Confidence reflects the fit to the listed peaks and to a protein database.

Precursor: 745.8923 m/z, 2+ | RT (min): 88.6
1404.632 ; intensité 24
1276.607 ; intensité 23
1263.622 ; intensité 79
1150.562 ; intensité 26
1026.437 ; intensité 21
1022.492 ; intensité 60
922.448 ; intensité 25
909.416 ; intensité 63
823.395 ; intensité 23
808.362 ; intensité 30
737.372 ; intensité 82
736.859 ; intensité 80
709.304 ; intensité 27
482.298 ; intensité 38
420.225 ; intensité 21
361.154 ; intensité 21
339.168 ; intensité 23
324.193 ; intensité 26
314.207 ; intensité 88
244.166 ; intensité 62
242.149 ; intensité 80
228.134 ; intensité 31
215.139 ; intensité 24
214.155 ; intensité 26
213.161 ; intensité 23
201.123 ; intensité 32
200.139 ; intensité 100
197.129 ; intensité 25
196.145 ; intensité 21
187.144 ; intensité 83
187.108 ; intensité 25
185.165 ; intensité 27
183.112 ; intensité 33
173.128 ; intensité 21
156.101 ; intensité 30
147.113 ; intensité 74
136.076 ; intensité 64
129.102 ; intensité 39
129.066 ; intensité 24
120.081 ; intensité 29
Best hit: QVLQLTVC(cam)EC(cam)LK
Estimated confidence: confident
Other candidates: none
Modified residues: carbamidomethylation on C8 and carbamidomethylation on C10
Chemical formula: C63H111N17O20S2
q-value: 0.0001
Source protein: Desmoglein-2 (Dsg2, O55111)
Neutral mass: 1489.770 Da
Residues the ladder does not order: Q1-V2, C8-E9, C10-L11
Assigned peaks:
m/z 200.139: a2
m/z 314.207: LTV internal
m/z 737.372: precursor-NH3++
m/z 1263.622: y10
m/z 147.113: y1
m/z 909.416: y7
m/z 1022.492: y8
m/z 129.102: y1-H2O
m/z 228.134: b2
m/z 808.362: y6
m/z 709.304: y5
m/z 1150.562: y9
m/z 324.193: b3-NH3
m/z 420.225: y3
m/z 361.154: TVC(cam) internal

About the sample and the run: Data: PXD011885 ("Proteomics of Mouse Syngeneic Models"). Material from Mus musculus was analysed. Conditions of this sample: strain: 4T1; tumor type: breast cancer; extract: membrane-enriched fraction. Proteolytic enzyme: trypsin. Fragment spectra were generated by HCD and measured on Q Exactive.